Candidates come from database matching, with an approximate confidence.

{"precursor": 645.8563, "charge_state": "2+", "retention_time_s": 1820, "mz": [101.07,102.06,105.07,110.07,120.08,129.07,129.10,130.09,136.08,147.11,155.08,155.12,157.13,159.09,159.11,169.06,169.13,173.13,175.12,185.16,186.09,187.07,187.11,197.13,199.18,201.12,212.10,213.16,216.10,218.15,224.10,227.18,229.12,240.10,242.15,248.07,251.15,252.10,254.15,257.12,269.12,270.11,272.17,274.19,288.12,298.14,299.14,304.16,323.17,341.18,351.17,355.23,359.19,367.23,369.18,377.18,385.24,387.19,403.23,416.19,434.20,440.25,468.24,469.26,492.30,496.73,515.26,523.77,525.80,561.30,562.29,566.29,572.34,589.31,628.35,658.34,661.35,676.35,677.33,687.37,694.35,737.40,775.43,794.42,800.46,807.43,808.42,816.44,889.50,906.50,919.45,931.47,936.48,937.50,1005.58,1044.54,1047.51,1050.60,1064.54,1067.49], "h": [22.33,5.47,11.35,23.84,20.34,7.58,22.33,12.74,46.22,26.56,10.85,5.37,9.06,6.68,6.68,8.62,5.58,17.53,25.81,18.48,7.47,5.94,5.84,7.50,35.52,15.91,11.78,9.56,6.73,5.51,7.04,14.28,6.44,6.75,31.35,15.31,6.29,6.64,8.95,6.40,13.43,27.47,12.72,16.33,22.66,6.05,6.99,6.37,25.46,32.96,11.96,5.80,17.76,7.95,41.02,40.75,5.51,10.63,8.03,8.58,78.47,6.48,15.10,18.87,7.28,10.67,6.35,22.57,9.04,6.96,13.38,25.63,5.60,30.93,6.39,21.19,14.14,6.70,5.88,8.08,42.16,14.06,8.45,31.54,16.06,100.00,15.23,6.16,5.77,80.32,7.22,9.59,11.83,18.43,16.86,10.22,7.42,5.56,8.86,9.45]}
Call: LLQQFVNTAEK
Reliability: very strong
Mods: none
Formula: C58H95N15O18
Theoretical neutral mass: 1289.6980 Da
Precursor error: +0.1 ppm
Explained intensity: 18%
Backbone bonds with an ion: 7 of 10
Neutral mass: 1289.698 Da
Order not fixed by the main ion series: N7-E10
Peak labels:
- 101.07: Q immonium
- 102.06: E immonium
- 120.08: F immonium
- 129.10: y1-H2O
- 130.09: y1-NH3
- 147.11: y1
- 199.18: a2
- 227.18: b2
- 355.23: b3
- 523.77: y9-H2O^2
- 562.29: y5
- 589.31: y10^2
- 661.35: y6
- 808.42: y7
- 919.45: y8-NH3
- 936.48: y8
- 1047.51: y9-NH3
- 1064.54: y9
Likely also present: EGTVVLQYEVR/2 at m/z 646.85, with y1 175.12, b2 187.07, y2 274.19, b3 288.12, b4 387.19, y3 403.23, y4 566.29, y5 694.35, y6 807.43, y7 906.50, y8 1005.58

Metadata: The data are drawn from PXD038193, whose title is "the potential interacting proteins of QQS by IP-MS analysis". Sample origin: Arabidopsis thaliana. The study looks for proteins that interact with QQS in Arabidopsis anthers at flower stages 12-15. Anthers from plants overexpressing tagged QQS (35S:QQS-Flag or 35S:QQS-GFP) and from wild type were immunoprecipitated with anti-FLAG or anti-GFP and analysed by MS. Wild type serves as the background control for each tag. Protease used: trypsin. These are HCD spectra acquired on LTQ.